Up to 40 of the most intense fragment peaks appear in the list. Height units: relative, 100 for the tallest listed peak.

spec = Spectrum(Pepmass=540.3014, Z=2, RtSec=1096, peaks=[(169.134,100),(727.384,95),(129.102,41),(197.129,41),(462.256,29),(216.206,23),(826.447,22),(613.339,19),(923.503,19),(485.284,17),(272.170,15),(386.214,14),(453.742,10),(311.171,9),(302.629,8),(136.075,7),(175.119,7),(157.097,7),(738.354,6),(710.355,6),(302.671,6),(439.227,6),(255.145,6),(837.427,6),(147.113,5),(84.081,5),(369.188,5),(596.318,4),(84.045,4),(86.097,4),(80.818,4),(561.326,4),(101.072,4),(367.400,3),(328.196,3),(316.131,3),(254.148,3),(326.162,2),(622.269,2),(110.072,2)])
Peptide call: GVPVNQVNPR
Estimated probability: 99%
Other possibilities: none in contention
Formula: C46H78N16O14; Share of listed intensity explained: 84%; Bonds covered: 8 of 9; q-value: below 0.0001; Organism: Echinococcus multilocularis
Matched peaks:
* 175.12 = y1 +R
* 272.17 = y2 +P
* 386.21 = y3 +N
* 485.28 = y4 +V
* 613.34 = y5 +Q
* 727.38 = y6 +N
* 826.45 = y7 +V
* 923.50 = y8 +P
* 462.26 = y8++
* 157.10 = b2 +GV
* 254.15 = b3 +P
* 255.15 = y2-NH3
* 369.19 = y3-NH3
* 596.32 = y5-NH3
* 710.36 = y6-NH3
* 453.74 = y8-NH3++
* 129.10 = a2
* 169.13 = internal-VP-CO
* 197.13 = internal-VP
* 311.17 = internal-PVN
* 439.23 = internal-PVNQ
* 84.05 = Q-NH3 immonium
* 101.07 = Q immonium

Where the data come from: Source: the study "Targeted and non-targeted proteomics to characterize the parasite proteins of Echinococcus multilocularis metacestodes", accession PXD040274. The sample is from Echinococcus multilocularis. Recorded for this sample: material: metacestode vesicle tissue; method: nanoLC C18, Q Exactive, data-dependent label-free. Proteolysis was carried out with trypsin. Spectra were acquired by HCD fragmentation.